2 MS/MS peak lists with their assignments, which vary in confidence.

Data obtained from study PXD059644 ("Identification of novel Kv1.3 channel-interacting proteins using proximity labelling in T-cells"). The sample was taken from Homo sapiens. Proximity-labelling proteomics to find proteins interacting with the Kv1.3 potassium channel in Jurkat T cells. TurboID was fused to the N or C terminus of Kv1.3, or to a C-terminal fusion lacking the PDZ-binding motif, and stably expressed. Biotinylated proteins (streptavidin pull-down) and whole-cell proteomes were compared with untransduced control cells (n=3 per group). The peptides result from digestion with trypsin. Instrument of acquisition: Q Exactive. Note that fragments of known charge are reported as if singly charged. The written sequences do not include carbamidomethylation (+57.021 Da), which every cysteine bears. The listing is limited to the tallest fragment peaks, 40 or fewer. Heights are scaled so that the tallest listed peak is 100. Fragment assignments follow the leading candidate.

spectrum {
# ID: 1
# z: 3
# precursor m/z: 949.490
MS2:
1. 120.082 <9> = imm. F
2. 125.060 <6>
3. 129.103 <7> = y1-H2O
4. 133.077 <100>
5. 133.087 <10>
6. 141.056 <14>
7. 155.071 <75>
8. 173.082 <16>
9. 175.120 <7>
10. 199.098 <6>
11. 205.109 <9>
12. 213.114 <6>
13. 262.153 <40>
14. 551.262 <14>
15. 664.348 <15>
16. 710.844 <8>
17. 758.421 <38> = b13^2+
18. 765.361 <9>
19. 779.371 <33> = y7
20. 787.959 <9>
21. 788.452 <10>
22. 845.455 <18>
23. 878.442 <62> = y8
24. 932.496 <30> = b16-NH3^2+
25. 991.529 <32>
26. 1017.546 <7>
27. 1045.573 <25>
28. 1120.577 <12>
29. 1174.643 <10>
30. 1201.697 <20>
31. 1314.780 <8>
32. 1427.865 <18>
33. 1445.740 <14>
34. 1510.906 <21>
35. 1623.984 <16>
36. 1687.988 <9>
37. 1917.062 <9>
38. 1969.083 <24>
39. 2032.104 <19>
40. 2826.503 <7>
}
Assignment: VKMQRAGLQNELFFAFSVSSLDTEK with an M+1 precursor, low, 60%

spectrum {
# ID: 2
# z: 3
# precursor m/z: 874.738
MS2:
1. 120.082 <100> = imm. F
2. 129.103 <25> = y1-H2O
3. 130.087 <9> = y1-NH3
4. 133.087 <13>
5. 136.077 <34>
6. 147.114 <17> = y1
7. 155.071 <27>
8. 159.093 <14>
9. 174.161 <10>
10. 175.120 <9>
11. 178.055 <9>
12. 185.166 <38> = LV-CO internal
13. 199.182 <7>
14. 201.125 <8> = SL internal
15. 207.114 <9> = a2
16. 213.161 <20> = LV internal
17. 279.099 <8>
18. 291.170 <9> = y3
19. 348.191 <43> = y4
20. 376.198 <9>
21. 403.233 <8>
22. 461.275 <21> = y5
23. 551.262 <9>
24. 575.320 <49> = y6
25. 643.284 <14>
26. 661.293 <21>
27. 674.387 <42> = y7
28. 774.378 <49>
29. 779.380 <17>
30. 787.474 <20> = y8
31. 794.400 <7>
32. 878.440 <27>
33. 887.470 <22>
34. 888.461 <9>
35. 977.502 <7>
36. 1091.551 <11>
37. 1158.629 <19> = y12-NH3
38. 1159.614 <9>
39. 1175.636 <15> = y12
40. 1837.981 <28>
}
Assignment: FSSCGGGGGSFGAGGGFGSR[Deamidated]SLVNLGGSK, fairly high, 85%